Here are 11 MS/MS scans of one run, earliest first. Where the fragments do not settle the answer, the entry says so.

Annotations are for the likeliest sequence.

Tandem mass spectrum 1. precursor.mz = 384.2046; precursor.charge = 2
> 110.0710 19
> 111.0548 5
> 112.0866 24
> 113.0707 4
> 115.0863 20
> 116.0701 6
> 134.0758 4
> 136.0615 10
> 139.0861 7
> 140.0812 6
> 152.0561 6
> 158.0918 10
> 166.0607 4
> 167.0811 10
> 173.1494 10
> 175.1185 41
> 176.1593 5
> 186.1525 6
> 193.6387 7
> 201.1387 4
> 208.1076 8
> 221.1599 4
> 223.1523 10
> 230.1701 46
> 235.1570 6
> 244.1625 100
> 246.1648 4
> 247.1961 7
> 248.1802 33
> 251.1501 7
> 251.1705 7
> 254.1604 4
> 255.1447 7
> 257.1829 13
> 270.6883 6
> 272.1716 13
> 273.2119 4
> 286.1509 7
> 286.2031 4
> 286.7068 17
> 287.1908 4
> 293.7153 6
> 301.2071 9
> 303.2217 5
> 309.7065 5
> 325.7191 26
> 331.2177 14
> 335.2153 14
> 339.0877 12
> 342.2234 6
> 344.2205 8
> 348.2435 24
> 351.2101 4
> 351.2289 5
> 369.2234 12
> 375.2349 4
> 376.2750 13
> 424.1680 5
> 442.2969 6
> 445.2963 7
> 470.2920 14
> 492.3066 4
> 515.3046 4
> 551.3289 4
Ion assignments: no ion series assigned
Candidates, best first: not identified

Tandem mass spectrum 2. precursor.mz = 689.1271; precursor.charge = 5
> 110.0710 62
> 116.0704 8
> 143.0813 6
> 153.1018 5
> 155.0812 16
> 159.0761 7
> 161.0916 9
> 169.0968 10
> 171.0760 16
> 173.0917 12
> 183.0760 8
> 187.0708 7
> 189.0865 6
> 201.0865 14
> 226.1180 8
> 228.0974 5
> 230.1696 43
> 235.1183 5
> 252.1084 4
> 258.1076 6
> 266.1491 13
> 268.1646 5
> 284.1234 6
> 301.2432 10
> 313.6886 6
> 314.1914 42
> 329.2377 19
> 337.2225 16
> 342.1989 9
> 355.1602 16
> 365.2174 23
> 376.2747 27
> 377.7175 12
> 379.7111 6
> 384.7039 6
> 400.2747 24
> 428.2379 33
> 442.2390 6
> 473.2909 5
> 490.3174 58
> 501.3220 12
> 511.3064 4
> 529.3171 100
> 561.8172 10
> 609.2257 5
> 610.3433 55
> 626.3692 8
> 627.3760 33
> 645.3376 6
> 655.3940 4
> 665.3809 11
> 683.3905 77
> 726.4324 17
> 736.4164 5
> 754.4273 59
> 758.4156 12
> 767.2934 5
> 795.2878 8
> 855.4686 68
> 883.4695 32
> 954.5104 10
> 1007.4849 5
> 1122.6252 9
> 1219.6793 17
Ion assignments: 110.0710 is H immonium, 155.0812 is internal-PG, 159.0761 is internal-TG, 161.0916 is internal-TS-CO, 169.0968 is internal-PA, 171.0760 is internal-TS-H2O, 173.0917 is internal-AT, 183.0760 is internal-AE-H2O, 187.0708 is internal-GE, 189.0865 is internal-TS, 201.0865 is internal-AE, 226.1180 is internal-PGA, 230.1696 is intact tag, 235.1183 is internal-HP, 252.1084 is internal-HN, 258.1076 is internal-GAE, 266.1491 is internal-PPA, 268.1646 is internal-PAV, 284.1234 is internal-EPG, 301.2432 is a1+, 314.1914 is y3++, 329.2377 is b1+, 355.1602 is internal-AEPG, 365.2174 is internal-PPAV, 376.2747 is y1+, 379.7111 is y4++, 400.2747 is b2+, 428.2379 is y5++, 473.2909 is y2-NH3+, 490.3174 is y2+, 501.3220 is a3+, 511.3064 is b3-H2O+, 529.3171 is b3+, 561.8172 is y8++, 610.3433 is y9++, 626.3692 is b4+, 627.3760 is y3+, 655.3940 is a5+, 665.3809 is b5-H2O+, 683.3905 is b5+, 726.4324 is a6+, 736.4164 is b6-H2O+, 754.4273 is b6+, 758.4156 is y4+, 855.4686 is y5+, 883.4695 is b7+, 954.5104 is b8+, 1007.4849 is y17-H3PO4++, 1122.6252 is y8+, 1219.6793 is y9+
Candidates, best first:
  (+229.16)-VAEPGAEATSSTGEES(+79.97)GSEHPPAVPMHNK(+229.16) [0.35]
  (+229.16)-VAEPGAEATSSTGEESGS(+79.97)EHPPAVPMHNK(+229.16) [0.30]
  (+229.16)-VAEPGAEAT(+79.97)SSTGEESGSEHPPAVPMHNK(+229.16) [0.10]
  (+229.16)-VAEPGAEATS(+79.97)STGEESGSEHPPAVPMHNK(+229.16) [0.10]
The peaks do not settle the modification site.

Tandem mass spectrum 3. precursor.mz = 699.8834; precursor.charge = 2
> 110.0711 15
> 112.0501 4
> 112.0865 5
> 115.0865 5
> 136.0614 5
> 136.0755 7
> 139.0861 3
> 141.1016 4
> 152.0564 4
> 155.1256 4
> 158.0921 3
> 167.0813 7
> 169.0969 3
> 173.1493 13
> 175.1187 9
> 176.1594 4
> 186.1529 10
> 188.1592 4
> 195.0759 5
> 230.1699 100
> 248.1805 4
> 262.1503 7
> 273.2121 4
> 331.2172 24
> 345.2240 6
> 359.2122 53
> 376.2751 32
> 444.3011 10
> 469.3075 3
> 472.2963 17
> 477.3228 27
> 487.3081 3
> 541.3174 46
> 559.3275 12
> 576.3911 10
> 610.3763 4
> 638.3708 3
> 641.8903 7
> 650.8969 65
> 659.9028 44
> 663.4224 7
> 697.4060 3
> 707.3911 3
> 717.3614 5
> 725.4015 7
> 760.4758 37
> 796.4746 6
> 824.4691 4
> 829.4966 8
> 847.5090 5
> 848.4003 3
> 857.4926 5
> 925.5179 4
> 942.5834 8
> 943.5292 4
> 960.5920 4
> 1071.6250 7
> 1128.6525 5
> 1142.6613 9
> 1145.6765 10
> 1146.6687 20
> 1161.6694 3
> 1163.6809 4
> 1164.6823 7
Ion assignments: 230.1699 is intact tag, 331.2172 is a1+, 359.2122 is b1+, 376.2751 is y1+, 444.3011 is a2+, 472.2963 is b2+, 477.3228 is y2+, 541.3174 is b3-H3PO4+, 576.3911 is y3+, 638.3708 is b4-H3PO4+, 650.8969 is parent-H3PO4++, 663.4224 is y4+, 725.4015 is b5-H3PO4+, 760.4758 is y5+, 824.4691 is b6-H3PO4+, 829.4966 is y6-H3PO4+, 925.5179 is b7-H3PO4+, 942.5834 is y7-H3PO4+
Candidates, best first:
  (+229.16)-EIS(+79.97)PSVTK(+229.16) [0.95]
Mods: a TMT 6/10/11-plex tag on the N-terminus, phosphorylation on S3 and a TMT 6/10/11-plex tag on K8
Bonds covered: 7 of 7

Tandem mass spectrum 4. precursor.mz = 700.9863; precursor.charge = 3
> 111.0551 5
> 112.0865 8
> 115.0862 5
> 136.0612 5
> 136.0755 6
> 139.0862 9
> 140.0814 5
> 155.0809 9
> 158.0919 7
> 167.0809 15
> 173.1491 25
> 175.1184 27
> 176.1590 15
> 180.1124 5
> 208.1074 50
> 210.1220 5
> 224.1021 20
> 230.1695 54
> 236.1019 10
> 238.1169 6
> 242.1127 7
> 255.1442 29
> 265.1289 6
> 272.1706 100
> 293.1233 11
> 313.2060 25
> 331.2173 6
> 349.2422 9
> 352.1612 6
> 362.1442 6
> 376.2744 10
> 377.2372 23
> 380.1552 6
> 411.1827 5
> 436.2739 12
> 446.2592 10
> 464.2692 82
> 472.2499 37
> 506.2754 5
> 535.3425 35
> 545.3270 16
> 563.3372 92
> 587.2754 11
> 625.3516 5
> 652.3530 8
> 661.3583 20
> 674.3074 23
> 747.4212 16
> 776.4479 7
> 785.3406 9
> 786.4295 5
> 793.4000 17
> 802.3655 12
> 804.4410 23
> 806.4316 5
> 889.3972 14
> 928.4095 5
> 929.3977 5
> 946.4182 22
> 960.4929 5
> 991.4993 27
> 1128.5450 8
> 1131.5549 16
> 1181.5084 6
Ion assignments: 112.0865 is R-NH3 immonium, 155.0809 is internal-PG, 158.0919 is y1-NH3+, 175.1184 is y1+, 224.1021 is internal-PSG-H2O, 230.1695 is intact tag, 242.1127 is internal-PSG, 255.1442 is y2-NH3+, 272.1706 is y2+, 349.2422 is a1+, 377.2372 is b1+, 436.2739 is a2+, 446.2592 is b2-H2O+, 464.2692 is b2+, 472.2499 is y4+, 535.3425 is a3+, 545.3270 is b3-H2O+, 563.3372 is b3+, 587.2754 is y5+, 674.3074 is y6+, 747.4212 is b5+, 776.4479 is a6+, 785.3406 is y7-NH3+, 786.4295 is b6-H2O+, 802.3655 is y7+, 804.4410 is b6+, 889.3972 is y8+, 928.4095 is y9-H2O+, 929.3977 is y9-NH3+, 946.4182 is y9+, 960.4929 is b8-H3PO4+
Candidates, best first:
  (+229.16)-FSVPSGSS(+79.97)PGSQSDAEPR [0.80]
  (+229.16)-FSVPSGS(+79.97)SPGSQSDAEPR [0.15]
The peaks do not settle the modification site.

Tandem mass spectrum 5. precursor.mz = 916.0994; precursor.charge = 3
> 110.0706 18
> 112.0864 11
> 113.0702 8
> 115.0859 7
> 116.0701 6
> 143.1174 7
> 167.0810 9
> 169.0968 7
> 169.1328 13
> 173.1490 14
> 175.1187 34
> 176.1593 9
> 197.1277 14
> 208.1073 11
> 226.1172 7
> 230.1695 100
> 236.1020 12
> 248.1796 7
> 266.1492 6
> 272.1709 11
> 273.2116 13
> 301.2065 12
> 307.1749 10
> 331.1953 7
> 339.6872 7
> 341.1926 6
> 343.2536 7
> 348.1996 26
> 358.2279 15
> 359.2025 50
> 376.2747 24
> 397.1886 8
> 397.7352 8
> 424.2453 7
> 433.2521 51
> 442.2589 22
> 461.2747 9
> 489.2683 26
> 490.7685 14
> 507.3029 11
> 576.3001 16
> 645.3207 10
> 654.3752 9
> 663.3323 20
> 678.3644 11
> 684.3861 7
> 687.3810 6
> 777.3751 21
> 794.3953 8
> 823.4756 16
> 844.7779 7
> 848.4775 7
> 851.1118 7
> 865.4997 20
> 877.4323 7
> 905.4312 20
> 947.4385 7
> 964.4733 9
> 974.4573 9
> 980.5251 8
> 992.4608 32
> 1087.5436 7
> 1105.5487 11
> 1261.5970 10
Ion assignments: 112.0864 is R-NH3 immonium, 169.1328 is internal-PV-CO, 175.1187 is y1+, 197.1277 is internal-PV, 230.1695 is intact tag, 273.2116 is a1+, 301.2065 is b1+, 341.1926 is y3-H2O+, 348.1996 is y6-H3PO4++, 358.2279 is b2+, 359.2025 is y3+, 397.1886 is y6++, 397.7352 is y7-H3PO4++, 433.2521 is y8-H3PO4++, 461.2747 is a3+, 489.2683 is b3+, 490.7685 is y9-H3PO4++, 576.3001 is b4+, 645.3207 is b5-H2O+, 663.3323 is b5+, 777.3751 is b6+, 865.4997 is y8-H3PO4+, 877.4323 is a7+, 905.4312 is b7+, 964.4733 is a8+, 974.4573 is b8-H2O+, 980.5251 is y9-H3PO4+, 992.4608 is b8+, 1087.5436 is b9-H2O+, 1105.5487 is b9+, 1261.5970 is b11-H3PO4+
Candidates, best first:
  (+229.16)-AGMSSNQSISS(+79.97)PVLDAVPRT(+79.97)PSR [0.80]
  (+229.16)-AGMSSNQSIS(+79.97)SPVLDAVPRT(+79.97)PSR [0.20]
The peaks do not settle the modification site.

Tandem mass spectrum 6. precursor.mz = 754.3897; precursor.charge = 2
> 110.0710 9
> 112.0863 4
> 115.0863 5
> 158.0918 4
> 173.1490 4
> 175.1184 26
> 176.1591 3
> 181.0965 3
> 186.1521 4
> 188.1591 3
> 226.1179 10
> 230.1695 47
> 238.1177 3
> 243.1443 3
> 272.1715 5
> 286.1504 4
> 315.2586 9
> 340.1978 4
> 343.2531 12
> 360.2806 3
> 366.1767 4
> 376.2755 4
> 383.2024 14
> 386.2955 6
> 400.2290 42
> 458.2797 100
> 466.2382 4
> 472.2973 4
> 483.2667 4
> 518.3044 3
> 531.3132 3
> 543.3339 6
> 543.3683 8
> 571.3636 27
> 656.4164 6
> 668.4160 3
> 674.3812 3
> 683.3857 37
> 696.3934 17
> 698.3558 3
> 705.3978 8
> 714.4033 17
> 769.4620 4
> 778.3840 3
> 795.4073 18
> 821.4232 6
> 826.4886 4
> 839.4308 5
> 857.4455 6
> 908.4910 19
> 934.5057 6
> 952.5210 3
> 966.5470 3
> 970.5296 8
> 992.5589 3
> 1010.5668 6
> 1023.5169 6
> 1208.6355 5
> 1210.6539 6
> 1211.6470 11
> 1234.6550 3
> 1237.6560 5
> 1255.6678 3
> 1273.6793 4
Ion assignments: 112.0863 is R-NH3 immonium, 158.0918 is y1-NH3+, 175.1184 is y1+, 226.1179 is internal-PQ, 230.1695 is intact tag, 286.1504 is y2-NH3+, 315.2586 is a1+, 343.2531 is b1+, 383.2024 is y3-NH3+, 400.2290 is y3+, 458.2797 is b2+, 483.2667 is y4-H3PO4+, 543.3683 is a3+, 571.3636 is b3+, 668.4160 is b4+, 705.3978 is parent-H3PO4++, 769.4620 is b5+, 826.4886 is b6+, 839.4308 is y8-H3PO4+, 952.5210 is y9-H3PO4+, 1010.5668 is b8-H3PO4+
Candidates, best first:
  (+229.16)-LDIPTGTT(+79.97)PQR [0.98]
Mods: a TMT 6/10/11-plex tag on the N-terminus and phosphorylation on T8
Bonds covered: 8 of 10

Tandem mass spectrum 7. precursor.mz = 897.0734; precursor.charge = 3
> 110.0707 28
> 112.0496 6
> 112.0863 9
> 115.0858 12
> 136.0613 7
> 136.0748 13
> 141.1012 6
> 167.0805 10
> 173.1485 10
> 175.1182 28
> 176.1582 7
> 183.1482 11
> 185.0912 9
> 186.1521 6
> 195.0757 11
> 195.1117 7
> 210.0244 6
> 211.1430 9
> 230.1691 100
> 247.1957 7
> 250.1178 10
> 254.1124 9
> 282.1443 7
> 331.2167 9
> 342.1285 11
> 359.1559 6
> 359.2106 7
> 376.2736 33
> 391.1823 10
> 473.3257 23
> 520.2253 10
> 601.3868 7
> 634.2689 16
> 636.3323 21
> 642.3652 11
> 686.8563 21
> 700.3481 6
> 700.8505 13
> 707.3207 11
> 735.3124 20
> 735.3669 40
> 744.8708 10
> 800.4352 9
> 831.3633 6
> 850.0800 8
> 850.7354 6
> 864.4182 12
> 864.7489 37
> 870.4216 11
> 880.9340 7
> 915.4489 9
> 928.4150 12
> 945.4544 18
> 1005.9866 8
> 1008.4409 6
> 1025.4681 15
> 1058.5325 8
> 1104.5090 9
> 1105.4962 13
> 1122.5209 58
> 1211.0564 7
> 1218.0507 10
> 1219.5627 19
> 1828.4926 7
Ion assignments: no ion series assigned
Candidates, best first: unassigned

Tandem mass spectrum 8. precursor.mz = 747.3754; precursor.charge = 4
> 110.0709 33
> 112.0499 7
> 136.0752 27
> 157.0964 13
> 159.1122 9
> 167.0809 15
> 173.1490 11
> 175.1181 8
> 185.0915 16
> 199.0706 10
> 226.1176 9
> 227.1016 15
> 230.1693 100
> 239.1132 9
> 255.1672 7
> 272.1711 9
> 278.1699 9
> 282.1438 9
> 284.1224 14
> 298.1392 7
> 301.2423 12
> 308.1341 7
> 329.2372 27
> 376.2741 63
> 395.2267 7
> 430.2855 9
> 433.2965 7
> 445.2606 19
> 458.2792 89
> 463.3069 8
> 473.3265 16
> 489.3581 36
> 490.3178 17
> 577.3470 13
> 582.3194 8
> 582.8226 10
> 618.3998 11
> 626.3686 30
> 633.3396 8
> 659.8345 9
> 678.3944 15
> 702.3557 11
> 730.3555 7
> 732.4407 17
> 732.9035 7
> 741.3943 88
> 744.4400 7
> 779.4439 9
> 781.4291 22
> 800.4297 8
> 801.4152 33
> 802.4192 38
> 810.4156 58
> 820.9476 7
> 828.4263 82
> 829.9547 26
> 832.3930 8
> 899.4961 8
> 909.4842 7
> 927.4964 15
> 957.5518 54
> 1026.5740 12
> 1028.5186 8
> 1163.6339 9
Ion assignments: 110.0709 is H immonium, 157.0964 is internal-SP-CO, 167.0809 is internal-SP-H2O, 185.0915 is internal-SP, 226.1176 is internal-PQ, 227.1016 is internal-EP, 230.1693 is intact tag, 239.1132 is internal-TH, 282.1438 is internal-SPP, 284.1224 is internal-PAD, 298.1392 is internal-EPA, 301.2423 is a1+, 329.2372 is b1+, 376.2741 is y1+, 395.2267 is internal-PPSI, 430.2855 is a2+, 458.2792 is b2+, 489.3581 is y2+, 582.3194 is y8-H3PO4++, 582.8226 is y8-H3PO4++ isotope, 618.3998 is y3+, 626.3686 is b4+, 732.4407 is y4+, 732.9035 is y11-H3PO4++, 741.3943 is b5+, 781.4291 is y12-H3PO4++, 800.4297 is a6+, 810.4156 is b6-H2O+, 828.4263 is b6+, 829.9547 is y13-H3PO4++, 899.4961 is a7+, 909.4842 is b7-H2O+, 927.4964 is b7+, 957.5518 is y6+, 1026.5740 is y7-H3PO4+, 1163.6339 is y8-H3PO4+
Candidates, best first:
  (+229.16)-VEPADSVESSPPSITHS(+79.97)PQNELK(+229.16) [0.99]
Mods: a TMT 6/10/11-plex tag on the N-terminus, phosphorylation on S17 and a TMT 6/10/11-plex tag on K23
Bonds covered: 11 of 22

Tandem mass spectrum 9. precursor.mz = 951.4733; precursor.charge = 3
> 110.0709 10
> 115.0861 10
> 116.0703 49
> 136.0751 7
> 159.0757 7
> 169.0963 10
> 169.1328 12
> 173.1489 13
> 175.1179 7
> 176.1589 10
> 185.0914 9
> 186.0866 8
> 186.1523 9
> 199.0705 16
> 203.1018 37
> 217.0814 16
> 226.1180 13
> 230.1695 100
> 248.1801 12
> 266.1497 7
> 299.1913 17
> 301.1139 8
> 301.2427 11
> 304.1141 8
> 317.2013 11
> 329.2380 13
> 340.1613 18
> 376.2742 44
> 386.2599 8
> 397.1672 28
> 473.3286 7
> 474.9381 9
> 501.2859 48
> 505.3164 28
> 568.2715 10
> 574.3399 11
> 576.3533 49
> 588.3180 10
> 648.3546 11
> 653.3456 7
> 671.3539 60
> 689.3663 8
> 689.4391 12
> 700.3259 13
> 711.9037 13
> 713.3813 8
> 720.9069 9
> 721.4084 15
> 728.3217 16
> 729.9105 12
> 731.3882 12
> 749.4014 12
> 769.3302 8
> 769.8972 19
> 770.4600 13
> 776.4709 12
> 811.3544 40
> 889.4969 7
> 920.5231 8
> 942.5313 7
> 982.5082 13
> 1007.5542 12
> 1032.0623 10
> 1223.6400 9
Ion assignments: 116.0703 is y1+, 185.0914 is y2-H2O+, 203.1018 is y2+, 230.1695 is intact tag, 301.1139 is internal-DAN, 301.2427 is a1+, 304.1141 is internal-SES, 329.2380 is b1+, 386.2599 is b2+, 501.2859 is b3+, 574.3399 is internal-SEK(+229.16), 588.3180 is b4+, 671.3539 is b5-H3PO4+, 720.9069 is b10-H3PO4++, 721.4084 is b10-H3PO4++ isotope, 769.3302 is b5+, 769.8972 is b10++, 770.4600 is internal-PVSEK(+229.16), 982.5082 is b15++
Candidates, best first:
  (+229.16)-VGDST(+79.97)PVSEK(+229.16)PVSAAVDANASESP [0.80]
  (+229.16)-VGDSTPVS(+79.97)EK(+229.16)PVSAAVDANASESP [0.05]
The peaks do not settle the modification site.

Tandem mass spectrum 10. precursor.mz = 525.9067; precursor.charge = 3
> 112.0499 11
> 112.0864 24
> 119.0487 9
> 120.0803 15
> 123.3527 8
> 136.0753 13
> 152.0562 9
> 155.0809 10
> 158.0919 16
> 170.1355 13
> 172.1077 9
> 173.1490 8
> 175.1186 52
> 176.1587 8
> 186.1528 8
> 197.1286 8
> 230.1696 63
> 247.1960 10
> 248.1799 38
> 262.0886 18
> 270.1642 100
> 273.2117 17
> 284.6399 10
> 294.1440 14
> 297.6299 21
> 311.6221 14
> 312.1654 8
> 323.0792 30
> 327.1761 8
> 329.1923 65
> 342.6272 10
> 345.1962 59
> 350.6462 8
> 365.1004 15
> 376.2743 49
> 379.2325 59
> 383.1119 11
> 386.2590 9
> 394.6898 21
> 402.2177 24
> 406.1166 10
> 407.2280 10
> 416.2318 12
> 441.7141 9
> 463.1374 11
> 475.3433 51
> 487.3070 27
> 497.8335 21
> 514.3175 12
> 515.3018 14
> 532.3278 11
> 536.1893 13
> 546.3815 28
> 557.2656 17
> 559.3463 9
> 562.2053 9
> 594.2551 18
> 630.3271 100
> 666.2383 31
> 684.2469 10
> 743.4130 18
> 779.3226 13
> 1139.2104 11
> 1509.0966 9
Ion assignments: no ion series assigned
Candidates, best first: not identified

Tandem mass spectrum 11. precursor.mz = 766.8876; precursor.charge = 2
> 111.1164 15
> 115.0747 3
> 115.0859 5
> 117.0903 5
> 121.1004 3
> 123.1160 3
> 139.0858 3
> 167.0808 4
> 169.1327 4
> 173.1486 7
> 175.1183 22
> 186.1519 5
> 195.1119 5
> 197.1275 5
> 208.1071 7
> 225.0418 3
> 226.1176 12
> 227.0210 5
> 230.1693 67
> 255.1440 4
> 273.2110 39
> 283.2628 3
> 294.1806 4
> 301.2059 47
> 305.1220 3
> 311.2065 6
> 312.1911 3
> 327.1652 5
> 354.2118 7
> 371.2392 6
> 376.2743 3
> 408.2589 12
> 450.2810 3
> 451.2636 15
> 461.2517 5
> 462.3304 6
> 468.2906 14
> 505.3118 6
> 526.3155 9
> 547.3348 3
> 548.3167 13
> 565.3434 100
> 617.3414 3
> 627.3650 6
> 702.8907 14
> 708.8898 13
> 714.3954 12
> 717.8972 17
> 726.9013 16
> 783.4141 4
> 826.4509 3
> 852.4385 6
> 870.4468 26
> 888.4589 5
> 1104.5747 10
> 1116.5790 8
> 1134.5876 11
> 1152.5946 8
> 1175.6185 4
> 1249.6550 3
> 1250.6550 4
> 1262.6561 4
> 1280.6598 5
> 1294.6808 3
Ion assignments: 169.1327 is internal-PV-CO, 175.1183 is y1+, 195.1119 is internal-PP, 197.1275 is internal-PV, 226.1176 is internal-PQ, 230.1693 is intact tag, 273.2110 is a1+, 294.1806 is internal-PPV, 301.2059 is b1+, 327.1652 is internal-PQT, 354.2118 is y3-NH3+, 371.2392 is y3+, 450.2810 is y4-H2O+, 451.2636 is y4-NH3+, 468.2906 is y4+, 526.3155 is b3+, 548.3167 is y5-NH3+, 565.3434 is y5+, 627.3650 is b4+, 714.3954 is b5+, 717.8972 is parent-H3PO4++, 783.4141 is b6-H2O+, 870.4468 is b7-H3PO4+, 1134.5876 is y11-H3PO4+
Candidates, best first:
  (+229.16)-APQTSSS(+79.97)PPPVR [0.85]
  (+229.16)-APQTSS(+79.97)SPPPVR [0.10]
The peaks do not settle the modification site.
Mods: a TMT 6/10/11-plex tag on the N-terminus and phosphorylation on S7
Bonds covered: 8 of 11

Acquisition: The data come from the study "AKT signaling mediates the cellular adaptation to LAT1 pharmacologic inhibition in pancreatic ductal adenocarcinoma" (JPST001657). The sample analysed here came from Homo sapiens. enzyme=trypsin. MS used: Q Exactive.